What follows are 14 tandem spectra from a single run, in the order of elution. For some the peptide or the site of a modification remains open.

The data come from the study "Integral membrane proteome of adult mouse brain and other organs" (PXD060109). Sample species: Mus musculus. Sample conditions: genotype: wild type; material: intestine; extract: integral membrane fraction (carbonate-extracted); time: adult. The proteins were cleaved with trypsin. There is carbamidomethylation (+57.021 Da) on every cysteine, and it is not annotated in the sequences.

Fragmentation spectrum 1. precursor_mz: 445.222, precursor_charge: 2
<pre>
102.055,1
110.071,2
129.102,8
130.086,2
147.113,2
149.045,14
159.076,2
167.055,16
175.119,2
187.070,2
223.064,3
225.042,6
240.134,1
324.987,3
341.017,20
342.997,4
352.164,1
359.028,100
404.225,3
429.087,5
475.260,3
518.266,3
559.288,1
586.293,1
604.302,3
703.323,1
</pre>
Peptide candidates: {"EGVEAGTAR": 0.90}
Peak annotations:
102.055,a1
159.076,a2
175.119,y1
187.070,b2
404.225,y4
475.260,y5
586.293,y6-H2O
604.302,y6

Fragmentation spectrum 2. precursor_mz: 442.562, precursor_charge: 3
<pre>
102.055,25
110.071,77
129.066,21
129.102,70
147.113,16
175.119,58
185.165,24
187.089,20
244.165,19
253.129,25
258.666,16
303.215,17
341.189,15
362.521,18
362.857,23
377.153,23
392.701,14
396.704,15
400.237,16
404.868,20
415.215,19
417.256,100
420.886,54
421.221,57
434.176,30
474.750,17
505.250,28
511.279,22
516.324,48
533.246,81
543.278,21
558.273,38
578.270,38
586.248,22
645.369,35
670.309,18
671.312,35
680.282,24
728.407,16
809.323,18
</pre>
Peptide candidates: {"LPSSNKIHNCR": 0.90}
Peak annotations:
110.071,imm(H)
175.119,y1
404.868,y10 3+
558.273,y9 2+
586.248,y4

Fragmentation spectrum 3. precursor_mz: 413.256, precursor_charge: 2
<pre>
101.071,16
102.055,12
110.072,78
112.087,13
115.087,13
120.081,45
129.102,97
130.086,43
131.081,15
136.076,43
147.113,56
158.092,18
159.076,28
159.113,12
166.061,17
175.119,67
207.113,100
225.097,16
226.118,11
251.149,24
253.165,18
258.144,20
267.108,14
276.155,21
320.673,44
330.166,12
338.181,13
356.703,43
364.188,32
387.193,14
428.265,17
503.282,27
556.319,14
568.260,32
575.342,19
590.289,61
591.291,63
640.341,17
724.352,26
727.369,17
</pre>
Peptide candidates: {"RIQVPGR": 0.90}
Peak annotations:
101.071,imm(Q)
112.087,imm(R-NH3)
158.092,y1-NH3
175.119,y1
253.165,b2-NH3
428.265,y4
556.319,y5

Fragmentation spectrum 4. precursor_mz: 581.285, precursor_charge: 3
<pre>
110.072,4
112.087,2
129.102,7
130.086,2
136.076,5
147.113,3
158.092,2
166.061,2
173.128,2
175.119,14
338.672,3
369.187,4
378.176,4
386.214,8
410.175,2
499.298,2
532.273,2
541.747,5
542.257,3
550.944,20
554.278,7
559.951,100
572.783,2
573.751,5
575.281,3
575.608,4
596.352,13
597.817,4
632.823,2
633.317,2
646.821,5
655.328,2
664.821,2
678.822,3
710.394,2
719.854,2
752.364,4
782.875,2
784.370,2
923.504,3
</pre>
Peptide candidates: {"M[Oxidation]REDRDVNNPLPNR": 0.99}
Peak annotations:
112.087,imm(R-NH3)
158.092,y1-NH3
175.119,y1
369.187,y3-NH3
386.214,y3
410.175,b6 2+
499.298,y4
532.273,y13 3+
559.951,prec-CH4SO 3+
573.751,b9 2+
575.281,prec-H2O 3+
575.608,prec-NH3 3+
596.352,y5
597.817,y10 2+
646.821,y11-NH3 2+
655.328,y11 2+
678.822,b11 2+
710.394,y6
719.854,y12 2+
784.370,b13 2+
923.504,y8

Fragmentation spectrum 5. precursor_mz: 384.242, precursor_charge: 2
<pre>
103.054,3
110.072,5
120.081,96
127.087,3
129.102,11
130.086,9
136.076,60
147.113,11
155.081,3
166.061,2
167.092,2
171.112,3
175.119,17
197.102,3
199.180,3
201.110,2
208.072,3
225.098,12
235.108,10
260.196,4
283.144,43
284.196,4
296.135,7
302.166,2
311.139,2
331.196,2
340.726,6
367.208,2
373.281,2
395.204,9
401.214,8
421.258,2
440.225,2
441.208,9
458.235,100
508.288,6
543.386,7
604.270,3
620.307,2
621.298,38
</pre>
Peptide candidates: {"HSAVLLK": 0.60, "SHGLIIK": 0.30}
The fragments do not clearly separate these candidates.
Peak annotations (top candidate):
110.072,imm(H)
129.102,y1-H2O
130.086,y1-NH3
147.113,y1
197.102,a2
225.098,b2
260.196,y2
296.135,b3
367.208,a4
373.281,y3
395.204,b4
508.288,b5
543.386,y5

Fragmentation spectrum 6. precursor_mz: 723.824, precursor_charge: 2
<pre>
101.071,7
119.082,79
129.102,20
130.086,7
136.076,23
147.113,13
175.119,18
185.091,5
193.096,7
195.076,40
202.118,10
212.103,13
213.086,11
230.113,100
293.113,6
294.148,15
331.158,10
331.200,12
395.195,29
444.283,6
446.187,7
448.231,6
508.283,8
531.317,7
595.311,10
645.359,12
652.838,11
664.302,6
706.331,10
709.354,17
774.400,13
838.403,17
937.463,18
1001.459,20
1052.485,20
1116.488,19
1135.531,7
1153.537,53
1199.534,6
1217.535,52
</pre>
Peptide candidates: {"TQTDYENSLTM[Oxidation]K": 0.99}
Peak annotations:
101.071,imm(Q)
129.102,y1-H2O
130.086,y1-NH3
136.076,imm(Y)
147.113,y1
202.118,a2
212.103,b2-H2O
213.086,b2-NH3
230.113,b2
293.113,internal YE
294.148,y2
331.158,b3
331.200,y3-CH4SO
395.195,y3
444.283,y4-CH4SO
446.187,b4
508.283,y4
531.317,y5-CH4SO
595.311,y5
645.359,y6-CH4SO
709.354,y6
774.400,y7-CH4SO
838.403,y7
937.463,y8-CH4SO
1001.459,y8
1052.485,y9-CH4SO
1116.488,y9
1153.537,y10-CH4SO
1199.534,y10-H2O
1217.535,y10

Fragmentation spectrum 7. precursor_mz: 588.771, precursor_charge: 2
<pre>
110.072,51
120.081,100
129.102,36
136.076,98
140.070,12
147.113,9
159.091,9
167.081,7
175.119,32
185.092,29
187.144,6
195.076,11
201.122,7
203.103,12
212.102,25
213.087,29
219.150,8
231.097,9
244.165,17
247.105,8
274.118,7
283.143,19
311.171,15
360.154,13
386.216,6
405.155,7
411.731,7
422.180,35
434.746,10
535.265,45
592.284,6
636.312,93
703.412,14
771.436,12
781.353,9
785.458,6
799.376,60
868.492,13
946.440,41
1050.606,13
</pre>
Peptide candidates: {"ETFYTLSCR": 0.99}
Peak annotations:
120.081,imm(F)
136.076,imm(Y)
175.119,y1
201.122,internal LS
203.103,a2
213.087,b2-H2O
231.097,b2
360.154,b3-H2O
405.155,y3-NH3
422.180,y3
535.265,y4
636.312,y5
799.376,y6
946.440,y7

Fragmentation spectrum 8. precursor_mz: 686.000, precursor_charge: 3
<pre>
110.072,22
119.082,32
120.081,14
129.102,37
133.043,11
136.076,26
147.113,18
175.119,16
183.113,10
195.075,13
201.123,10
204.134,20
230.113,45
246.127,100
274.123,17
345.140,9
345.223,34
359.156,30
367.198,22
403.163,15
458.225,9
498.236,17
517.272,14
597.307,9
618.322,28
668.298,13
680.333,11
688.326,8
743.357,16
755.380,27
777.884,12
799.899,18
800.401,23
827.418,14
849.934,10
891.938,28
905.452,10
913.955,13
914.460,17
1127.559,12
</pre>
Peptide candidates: {"CIEVTSRDPSSNIVMYGK": 0.90}
Peak annotations:
129.102,y1-H2O
133.043,a1
136.076,imm(Y)
147.113,y1
204.134,y2
246.127,a2
274.123,b2
367.198,y3
403.163,b3
498.236,y4
597.307,y5
777.884,y14 2+
827.418,y15 2+
891.938,y16 2+

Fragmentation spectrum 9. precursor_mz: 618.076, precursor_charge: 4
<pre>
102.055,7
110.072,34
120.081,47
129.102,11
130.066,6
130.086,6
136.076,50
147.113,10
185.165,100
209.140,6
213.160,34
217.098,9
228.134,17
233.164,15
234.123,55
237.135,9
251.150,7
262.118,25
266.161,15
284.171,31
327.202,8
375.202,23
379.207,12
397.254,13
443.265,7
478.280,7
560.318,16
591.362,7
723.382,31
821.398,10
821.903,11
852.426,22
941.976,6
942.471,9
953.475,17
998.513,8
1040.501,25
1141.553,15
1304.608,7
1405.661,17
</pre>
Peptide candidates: {"VLNFILQHVTYTSTEYYLHK": 0.99}
Peak annotations:
102.055,imm(E)
110.072,imm(H)
120.081,imm(F)
129.102,y1-H2O
130.086,y1-NH3
136.076,imm(Y)
147.113,y1
185.165,a2
209.140,internal HV-CO
213.160,b2
228.134,internal LN
234.123,internal NF-CO
237.135,internal HV
251.150,internal LH
262.118,internal NF
266.161,y2-H2O
284.171,y2
327.202,b3
375.202,internal LNF
379.207,internal LQH
397.254,y3
478.280,internal LQHV
560.318,y4
723.382,y5
821.398,y13 2+
821.903,y13 2+ M+1
852.426,y6
941.976,y15 2+
942.471,y15 2+ M+1
953.475,y7
998.513,y16 2+
1040.501,y8
1141.553,y9
1304.608,y10
1405.661,y11

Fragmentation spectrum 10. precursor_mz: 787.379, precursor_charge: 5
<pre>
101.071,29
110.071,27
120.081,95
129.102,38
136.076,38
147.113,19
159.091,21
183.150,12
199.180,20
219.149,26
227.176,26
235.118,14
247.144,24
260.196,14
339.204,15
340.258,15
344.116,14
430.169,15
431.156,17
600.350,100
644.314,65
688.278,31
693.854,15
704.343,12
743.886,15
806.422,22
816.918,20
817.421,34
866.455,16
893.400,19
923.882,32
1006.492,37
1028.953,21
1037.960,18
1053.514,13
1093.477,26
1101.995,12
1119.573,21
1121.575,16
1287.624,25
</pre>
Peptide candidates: {"QGFDIKYEADEWDHEPLQVFVVPHSHNDPGWLK": 0.90}
Peak annotations:
101.071,a1
110.071,imm(H)
120.081,imm(F)
129.102,y1-H2O
136.076,imm(Y)
147.113,y1
159.091,imm(W)
219.149,internal VF-CO
235.118,internal PH
247.144,internal VF
260.196,y2
339.204,internal PLQ
430.169,b4-H2O
431.156,b4-NH3
600.350,y5
644.314,y11 2+
688.278,internal PHSHND
693.854,y12 2+
816.918,y14 2+
817.421,y14 2+ M+1
866.455,y15 2+
923.882,b15-NH3 2+
1028.953,b17-NH3 2+
1053.514,y9
1287.624,y11

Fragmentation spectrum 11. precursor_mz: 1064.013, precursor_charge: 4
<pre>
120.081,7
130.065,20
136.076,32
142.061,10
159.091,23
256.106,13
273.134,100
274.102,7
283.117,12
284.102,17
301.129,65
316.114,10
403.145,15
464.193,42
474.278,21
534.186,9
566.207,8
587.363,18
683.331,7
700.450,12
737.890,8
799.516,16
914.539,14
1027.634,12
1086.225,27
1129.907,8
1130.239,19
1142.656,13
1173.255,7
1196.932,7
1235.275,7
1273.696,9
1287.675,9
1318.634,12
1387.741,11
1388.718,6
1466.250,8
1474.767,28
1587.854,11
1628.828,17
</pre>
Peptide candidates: {"NWYSDAEMPASALQDGCKDIATQLISNMDIDVILGGGRK": 0.90}
Peak annotations:
136.076,imm(Y)
159.091,imm(W)
273.134,a2
274.102,internal SDA
283.117,b2-H2O
284.102,b2-NH3
301.129,b2
316.114,internal DAE
403.145,internal SDAE
464.193,b3
474.278,y5
587.363,y6
700.450,y7
737.890,y14 2+
799.516,y8
914.539,y9
1027.634,y10
1086.225,y31 3+
1129.907,y32 3+
1130.239,y32 3+ M+1
1142.656,y11
1273.696,y12
1287.675,y24 2+
1387.741,y13
1474.767,y14
1587.854,y15
1628.828,y31 2+

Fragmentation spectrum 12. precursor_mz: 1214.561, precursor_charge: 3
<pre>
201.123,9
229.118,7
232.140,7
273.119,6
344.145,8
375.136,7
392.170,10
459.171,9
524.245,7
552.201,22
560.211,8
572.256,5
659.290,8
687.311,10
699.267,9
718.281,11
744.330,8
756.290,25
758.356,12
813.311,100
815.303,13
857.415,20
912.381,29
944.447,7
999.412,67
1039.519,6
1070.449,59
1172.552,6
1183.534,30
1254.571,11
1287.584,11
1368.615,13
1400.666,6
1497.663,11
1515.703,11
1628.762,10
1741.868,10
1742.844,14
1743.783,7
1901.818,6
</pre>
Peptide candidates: {"GVTEHYGISIDDIDLISANMENALASVGGFCCGR": 0.99}
Peak annotations:
201.123,internal VT
229.118,internal ID
232.140,y2
273.119,internal SAN
344.145,internal IDD
375.136,internal NME
392.170,y3
459.171,internal DDID
524.245,b5
552.201,y4
687.311,b6
699.267,y5
744.330,b7
756.290,y6
758.356,b14 2+
813.311,y7
857.415,b8
912.381,y8
944.447,b9
999.412,y9
1039.519,b10-H2O
1070.449,y10
1172.552,b11
1183.534,y11
1254.571,y12
1287.584,b12
1368.615,y13
1400.666,b13
1497.663,y14
1515.703,b14
1741.868,b16

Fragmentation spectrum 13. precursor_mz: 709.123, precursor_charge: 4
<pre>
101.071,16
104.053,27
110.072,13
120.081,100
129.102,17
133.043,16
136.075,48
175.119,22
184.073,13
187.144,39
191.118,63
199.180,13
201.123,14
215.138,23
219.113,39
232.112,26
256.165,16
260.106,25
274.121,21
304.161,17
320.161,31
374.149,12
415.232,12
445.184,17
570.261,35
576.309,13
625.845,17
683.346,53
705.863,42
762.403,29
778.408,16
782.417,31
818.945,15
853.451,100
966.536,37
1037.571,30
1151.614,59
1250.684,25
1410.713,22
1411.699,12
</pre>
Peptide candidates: {"AFTLYSLMQAALLCVNAIAVLHEER": 0.99}
Peak annotations:
101.071,imm(Q)
104.053,imm(M)
110.072,imm(H)
120.081,imm(F)
133.043,imm(C(cam))
136.075,imm(Y)
175.119,y1
187.144,internal TL-CO
191.118,a2
201.123,internal SL
215.138,internal TL
219.113,b2
232.112,internal MQ-CO
256.165,internal AAL
260.106,internal MQ
274.121,internal LC
304.161,y2
320.161,b3
374.149,internal CVN
415.232,b4-H2O
445.184,internal CVNA
570.261,y4
576.309,y10 2+
625.845,y11 2+
683.346,b6
705.863,y12 2+
762.403,y13 2+
778.408,b7-H2O
782.417,y6
818.945,y14 2+
853.451,y7
966.536,y8
1037.571,y9
1151.614,y10
1250.684,y11
1410.713,y12

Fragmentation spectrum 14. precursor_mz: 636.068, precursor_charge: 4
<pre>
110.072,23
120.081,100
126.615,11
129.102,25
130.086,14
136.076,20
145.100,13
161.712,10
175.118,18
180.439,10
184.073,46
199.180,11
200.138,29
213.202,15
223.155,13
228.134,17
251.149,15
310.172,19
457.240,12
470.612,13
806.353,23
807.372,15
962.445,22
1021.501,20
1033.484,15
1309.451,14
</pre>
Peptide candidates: {"NLDDELHAIVAGFLAGVSMMFYK": 0.90}
Peak annotations:
110.072,imm(H)
120.081,imm(F)
129.102,y1-H2O
130.086,y1-NH3
136.076,imm(Y)
200.138,a2
223.155,internal LH-CO
228.134,b2
251.149,internal LH
310.172,y2
457.240,y3
806.353,y6
962.445,y8
1021.501,b9
1033.484,y9